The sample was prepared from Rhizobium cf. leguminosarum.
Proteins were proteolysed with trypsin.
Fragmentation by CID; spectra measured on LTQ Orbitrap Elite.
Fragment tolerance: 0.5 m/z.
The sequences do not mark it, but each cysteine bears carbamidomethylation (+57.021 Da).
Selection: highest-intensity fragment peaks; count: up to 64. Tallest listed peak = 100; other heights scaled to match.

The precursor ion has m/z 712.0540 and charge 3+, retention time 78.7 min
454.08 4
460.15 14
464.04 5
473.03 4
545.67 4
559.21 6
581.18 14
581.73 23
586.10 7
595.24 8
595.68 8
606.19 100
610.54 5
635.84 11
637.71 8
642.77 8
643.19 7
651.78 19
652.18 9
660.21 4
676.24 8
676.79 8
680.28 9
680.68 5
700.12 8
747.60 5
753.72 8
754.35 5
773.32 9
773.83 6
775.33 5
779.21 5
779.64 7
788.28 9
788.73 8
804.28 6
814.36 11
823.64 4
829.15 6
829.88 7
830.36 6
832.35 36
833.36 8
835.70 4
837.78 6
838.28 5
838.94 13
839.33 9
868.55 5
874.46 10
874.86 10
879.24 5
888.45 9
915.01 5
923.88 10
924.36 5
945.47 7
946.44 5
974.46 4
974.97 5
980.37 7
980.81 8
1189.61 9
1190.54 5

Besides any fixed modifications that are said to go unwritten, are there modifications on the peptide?
No modification to report.

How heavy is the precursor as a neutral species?
Mass (neutral) 2133.140 Da, computed as (m/z − 1.00728) × 3.

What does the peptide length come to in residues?
Peptide length = 21 residues.

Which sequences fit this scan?
- GETVAGIIHDPVLGDTVTAIR	0.99

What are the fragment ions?
460.15: y4
559.21: y5
660.21: y6
775.33: y7
832.35: y8
945.47: y9
753.72: y14 2+
838.94: y16 2+
874.86: y17 2+
974.46: y19 2+
545.67: b11 2+
1189.61: b12
595.24: b12 2+
651.78: b13 2+
680.28: b14 2+
788.28: b16 2+
888.45: b18 2+
814.36: y8-H2O
642.77: b13-H2O 2+
923.88: b19 2+ or y18 2+
833.36: y8 13C
946.44: y9 13C
1190.54: b12 13C

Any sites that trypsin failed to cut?
No site was missed.